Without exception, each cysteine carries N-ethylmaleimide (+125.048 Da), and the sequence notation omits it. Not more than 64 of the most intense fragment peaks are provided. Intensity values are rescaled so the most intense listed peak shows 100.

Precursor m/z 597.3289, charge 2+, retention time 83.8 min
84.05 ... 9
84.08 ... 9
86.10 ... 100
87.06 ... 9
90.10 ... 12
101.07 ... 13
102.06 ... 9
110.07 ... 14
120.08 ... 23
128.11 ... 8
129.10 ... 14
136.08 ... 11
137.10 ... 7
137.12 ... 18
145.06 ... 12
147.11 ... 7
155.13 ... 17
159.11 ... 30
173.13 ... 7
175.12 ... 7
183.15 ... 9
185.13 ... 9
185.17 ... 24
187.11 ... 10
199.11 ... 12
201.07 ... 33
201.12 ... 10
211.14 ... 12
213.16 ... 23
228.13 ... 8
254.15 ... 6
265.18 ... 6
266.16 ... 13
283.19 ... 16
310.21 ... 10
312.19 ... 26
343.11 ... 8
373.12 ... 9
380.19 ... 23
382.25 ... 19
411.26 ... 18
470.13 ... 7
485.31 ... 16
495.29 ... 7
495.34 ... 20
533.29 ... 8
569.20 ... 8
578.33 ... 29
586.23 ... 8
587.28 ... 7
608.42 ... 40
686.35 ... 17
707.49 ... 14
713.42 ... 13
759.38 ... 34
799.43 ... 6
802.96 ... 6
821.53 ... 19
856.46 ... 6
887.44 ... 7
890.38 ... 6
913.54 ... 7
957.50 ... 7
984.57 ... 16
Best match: SGCNVLLVQK(+8)
Confidence in the match: confident, 99%
Molecular formula: C45[13C]6H88N12[15N]2O16S
Calculated monoisotopic mass: 1192.6365 Da
Matched intensity: 38%
Cleavages seen: 8 of 9
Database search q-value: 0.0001
Source protein: T-complex protein 1 subunit delta (CCT4, Q9VK69)
Protein's organism: Drosophila melanogaster
Order not fixed by the main ion series: S1-G2
Labelled peaks:
- imm Q-NH3, 84.05
- imm L/I, 86.10
- imm N, 87.06
- imm Q, 101.07
- y1-H2O, 137.12
- b2, 145.06
- y1, 155.13
- y2-H2O, 265.18
- y2-NH3, 266.16
- y2, 283.19
- b3, 373.12
- y3, 382.25
- b4-NH3, 470.13
- y4, 495.34
- b5-NH3, 569.20
- b5, 586.23
- y5, 608.42
- y6, 707.49
- y7, 821.53

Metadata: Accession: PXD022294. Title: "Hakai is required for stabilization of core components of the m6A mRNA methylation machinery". Taxon: Drosophila melanogaster. Sample conditions: strain: S2R+; material: cells; silac mix: Hakai knockdown (heavy) vs lacZ control knockdown (light), forward. Digestion was done with trypsin. Which instrument and fragmentation? Q Exactive Plus and HCD.